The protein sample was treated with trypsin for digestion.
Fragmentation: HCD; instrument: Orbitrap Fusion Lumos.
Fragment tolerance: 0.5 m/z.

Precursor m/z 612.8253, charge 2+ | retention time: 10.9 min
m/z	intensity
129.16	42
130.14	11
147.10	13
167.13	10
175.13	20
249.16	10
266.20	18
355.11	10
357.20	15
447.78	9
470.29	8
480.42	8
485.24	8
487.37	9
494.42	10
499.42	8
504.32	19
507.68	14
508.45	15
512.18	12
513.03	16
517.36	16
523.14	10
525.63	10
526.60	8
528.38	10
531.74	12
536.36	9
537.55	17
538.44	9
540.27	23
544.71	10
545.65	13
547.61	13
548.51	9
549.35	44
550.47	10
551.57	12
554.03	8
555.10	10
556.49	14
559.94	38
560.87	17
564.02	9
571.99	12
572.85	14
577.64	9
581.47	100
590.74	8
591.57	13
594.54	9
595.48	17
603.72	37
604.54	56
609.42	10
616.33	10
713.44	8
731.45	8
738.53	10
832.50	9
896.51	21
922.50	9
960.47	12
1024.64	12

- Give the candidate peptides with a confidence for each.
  {"ISHRDEAIQR": "firm, 99%"}

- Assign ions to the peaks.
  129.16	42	none
130.14	11	none
147.10	13	none
167.13	10	none
175.13	20	y(1)
249.16	10	none
266.20	18	none
355.11	10	none
357.20	15	none
447.78	9	none
470.29	8	y(4)-17
480.42	8	none
485.24	8	none
487.37	9	y(4)
494.42	10	b(4)
499.42	8	none
504.32	19	none
507.68	14	none
508.45	15	none
512.18	12	none
513.03	16	y(8)^2+
517.36	16	none
523.14	10	none
525.63	10	none
526.60	8	none
528.38	10	none
531.74	12	none
536.36	9	none
537.55	17	none
538.44	9	none
540.27	23	none
544.71	10	none
545.65	13	none
547.61	13	none
548.51	9	none
549.35	44	none
550.47	10	none
551.57	12	none
554.03	8	none
555.10	10	none
556.49	14	y(9)^2+
559.94	38	none
560.87	17	none
564.02	9	none
571.99	12	none
572.85	14	none
577.64	9	none
581.47	100	none
590.74	8	none
591.57	13	none
594.54	9	none
595.48	17	none
603.72	37	p-18^2+
604.54	56	none
609.42	10	b(5)
616.33	10	y(5)
713.44	8	none
731.45	8	y(6)
738.53	10	b(6)
832.50	9	none
896.51	21	none
922.50	9	b(8)
960.47	12	none
1024.64	12	y(8)

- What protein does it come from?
  Uncharacterized protein (A0A913X2C6), residues 655 to 664.

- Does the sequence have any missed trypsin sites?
  The missed-cleavage count is 1, with no cut after R4.

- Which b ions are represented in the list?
  b4, b5, b6 and b8.